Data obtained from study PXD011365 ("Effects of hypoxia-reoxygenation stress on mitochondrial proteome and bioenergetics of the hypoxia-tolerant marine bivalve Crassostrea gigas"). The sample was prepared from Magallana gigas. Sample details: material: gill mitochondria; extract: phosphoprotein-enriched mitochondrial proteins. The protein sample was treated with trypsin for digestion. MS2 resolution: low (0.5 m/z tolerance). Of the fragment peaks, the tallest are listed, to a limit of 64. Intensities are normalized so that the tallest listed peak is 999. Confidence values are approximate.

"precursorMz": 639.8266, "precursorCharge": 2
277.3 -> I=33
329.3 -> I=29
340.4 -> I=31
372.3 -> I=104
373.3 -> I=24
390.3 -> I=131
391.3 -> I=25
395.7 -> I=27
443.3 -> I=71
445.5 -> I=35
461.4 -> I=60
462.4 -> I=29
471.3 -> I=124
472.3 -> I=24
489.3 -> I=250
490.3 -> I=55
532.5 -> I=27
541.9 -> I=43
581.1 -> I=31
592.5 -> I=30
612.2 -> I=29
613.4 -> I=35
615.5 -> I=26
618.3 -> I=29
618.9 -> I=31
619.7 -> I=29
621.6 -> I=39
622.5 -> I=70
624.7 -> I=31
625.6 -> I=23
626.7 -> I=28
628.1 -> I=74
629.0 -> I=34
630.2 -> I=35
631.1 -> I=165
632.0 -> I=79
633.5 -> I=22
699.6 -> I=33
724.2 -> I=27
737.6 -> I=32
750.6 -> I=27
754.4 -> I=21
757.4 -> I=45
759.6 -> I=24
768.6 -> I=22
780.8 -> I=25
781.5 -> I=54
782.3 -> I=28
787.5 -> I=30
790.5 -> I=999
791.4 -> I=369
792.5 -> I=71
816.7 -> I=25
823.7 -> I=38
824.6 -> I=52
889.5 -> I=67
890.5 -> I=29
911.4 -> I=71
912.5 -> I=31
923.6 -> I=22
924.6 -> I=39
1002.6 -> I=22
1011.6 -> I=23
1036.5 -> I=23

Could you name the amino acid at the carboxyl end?
R (arginine).

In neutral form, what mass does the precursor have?
From (m/z − 1.00728) × 2 we get 1277.639 Da.

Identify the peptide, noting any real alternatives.
* EFLVPSNYPGR (highly likely)

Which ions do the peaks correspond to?
| m/z | ion |
|---|---|
| 329.3 | y3 |
| 790.5 | y7 |
| 889.5 | y8 |
| 1002.6 | y9 |
| 277.3 | b2 |
| 390.3 | b3 |
| 489.3 | b4 |
| 787.5 | b7 |
| 372.3 | b3-H2O |
| 471.3 | b4-H2O |
| 461.4 | a4 |
| 631.1 | precursor-H2O(2+) |
| 373.3 | b3-H2O iso1 |
| 391.3 | b3 iso1 |
| 472.3 | b4-H2O iso1 |
| 490.3 | b4 iso1 |
| 791.4 | y7 iso1 |
| 890.5 | y8 iso1 |

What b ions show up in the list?
b2, b3, b4 and b7.

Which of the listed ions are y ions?
y3, y7, y8 and y9.